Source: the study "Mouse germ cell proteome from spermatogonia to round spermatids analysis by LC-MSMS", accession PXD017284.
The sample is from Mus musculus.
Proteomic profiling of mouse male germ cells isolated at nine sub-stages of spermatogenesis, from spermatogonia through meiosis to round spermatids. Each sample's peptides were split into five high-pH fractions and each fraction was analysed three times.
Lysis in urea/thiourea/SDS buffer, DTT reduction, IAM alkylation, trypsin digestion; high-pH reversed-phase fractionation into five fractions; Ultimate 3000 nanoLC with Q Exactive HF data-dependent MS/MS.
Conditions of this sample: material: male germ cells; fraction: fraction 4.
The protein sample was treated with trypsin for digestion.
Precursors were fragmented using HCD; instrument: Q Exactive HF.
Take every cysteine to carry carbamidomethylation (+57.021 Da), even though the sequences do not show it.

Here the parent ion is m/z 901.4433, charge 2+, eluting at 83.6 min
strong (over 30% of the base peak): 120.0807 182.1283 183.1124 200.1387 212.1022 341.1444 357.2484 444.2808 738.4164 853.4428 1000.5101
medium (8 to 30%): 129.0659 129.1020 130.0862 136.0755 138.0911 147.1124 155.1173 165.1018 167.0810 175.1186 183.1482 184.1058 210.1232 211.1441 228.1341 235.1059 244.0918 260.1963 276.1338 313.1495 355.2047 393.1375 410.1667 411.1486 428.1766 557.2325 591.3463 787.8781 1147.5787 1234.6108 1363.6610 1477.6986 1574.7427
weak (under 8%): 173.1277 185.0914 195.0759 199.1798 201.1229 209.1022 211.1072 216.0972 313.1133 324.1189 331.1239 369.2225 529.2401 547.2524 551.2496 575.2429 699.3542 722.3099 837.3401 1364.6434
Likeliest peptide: QVPNESFFN[Deamidated]FFSPLK [99%]
PTMs: deamidation on N9
Chemical formula: C87H120N18O24
Precursor error: -0.1 ppm
Explained intensity: 72%
Bonds covered: 13 of 14
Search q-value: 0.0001
Protein match: Nucleosome assembly protein 1-like 4 (Nap1l4, Q78ZA7)
Location: 283-297
Taxon: Mus musculus
Precursor neutral mass: 1800.872 Da
Peak assignments: [(147.1124, "y1"), (260.1963, "y2"), (357.2484, "y3"), (444.2808, "y4"), (591.3463, "y5"), (738.4164, "y6"), (853.4428, "y7"), (1000.5101, "y8"), (1147.5787, "y9"), (1234.6108, "y10"), (1363.6610, "y11"), (1477.6986, "y12"), (1574.7427, "y13"), (787.8781, "y13²⁺"), (228.1341, "b2"), (129.1020, "y1-H2O"), (130.0862, "y1-NH3"), (210.1232, "b2-H2O"), (211.1072, "b2-NH3"), (551.2496, "b5-NH3"), (200.1387, "a2"), (167.0810, "SP-H2O internal"), (183.1482, "PL-CO internal"), (184.1058, "PN-CO internal"), (185.0914, "SP internal"), (211.1441, "PL internal"), (212.1022, "PN internal"), (216.0972, "NE-CO internal"), (235.1059, "SF internal"), (244.0918, "NE internal"), (313.1133, "NES-H2O internal"), (331.1239, "NES internal"), (341.1444, "PNE internal"), (410.1667, "FFN[Deamidated] internal"), (428.1766, "PNES internal"), (575.2429, "PNESF internal"), (722.3099, "PNESFF internal"), (120.0807, "immonium F")]